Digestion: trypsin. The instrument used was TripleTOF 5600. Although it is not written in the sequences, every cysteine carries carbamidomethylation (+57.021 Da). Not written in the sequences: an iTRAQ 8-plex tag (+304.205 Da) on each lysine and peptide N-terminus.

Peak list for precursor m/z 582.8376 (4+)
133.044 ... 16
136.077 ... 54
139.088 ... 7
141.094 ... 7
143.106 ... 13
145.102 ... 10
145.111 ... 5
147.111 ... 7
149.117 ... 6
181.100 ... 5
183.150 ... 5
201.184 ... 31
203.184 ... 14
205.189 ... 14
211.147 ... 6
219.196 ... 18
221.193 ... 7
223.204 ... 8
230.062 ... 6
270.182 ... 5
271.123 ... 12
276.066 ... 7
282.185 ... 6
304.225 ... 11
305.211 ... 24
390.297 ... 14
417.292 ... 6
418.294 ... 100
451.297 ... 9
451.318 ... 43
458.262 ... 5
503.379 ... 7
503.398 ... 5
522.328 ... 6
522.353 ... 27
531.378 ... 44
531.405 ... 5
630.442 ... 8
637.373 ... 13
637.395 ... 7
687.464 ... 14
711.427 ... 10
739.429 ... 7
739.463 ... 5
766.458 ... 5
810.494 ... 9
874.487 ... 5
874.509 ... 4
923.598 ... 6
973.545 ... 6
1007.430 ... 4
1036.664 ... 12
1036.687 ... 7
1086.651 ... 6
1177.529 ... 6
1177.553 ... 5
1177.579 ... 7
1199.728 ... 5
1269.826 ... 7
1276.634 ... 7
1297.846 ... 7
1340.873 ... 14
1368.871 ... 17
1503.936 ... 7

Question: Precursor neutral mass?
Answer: Neutral mass = 4 × (m/z − 1.00728) = 2327.321 Da.

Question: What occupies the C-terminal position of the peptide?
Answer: Lysine, written K.

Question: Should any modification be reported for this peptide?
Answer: No.

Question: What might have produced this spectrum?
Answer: {"LIVGLMRPLAYCDAK": 0.99}

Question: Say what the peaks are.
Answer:
immonium C(cam) 133.044
immonium Y 136.077
internal-IVG 270.182
tag ion 305.211
a1 390.297
b1 418.294
y1 451.318
a2 503.379
y2 522.353
b2 531.378
b3 630.442
y3 637.373
b4 687.464
b11++ 766.458
a9 1269.826
b9 1297.846
a10 1340.873
b10 1368.871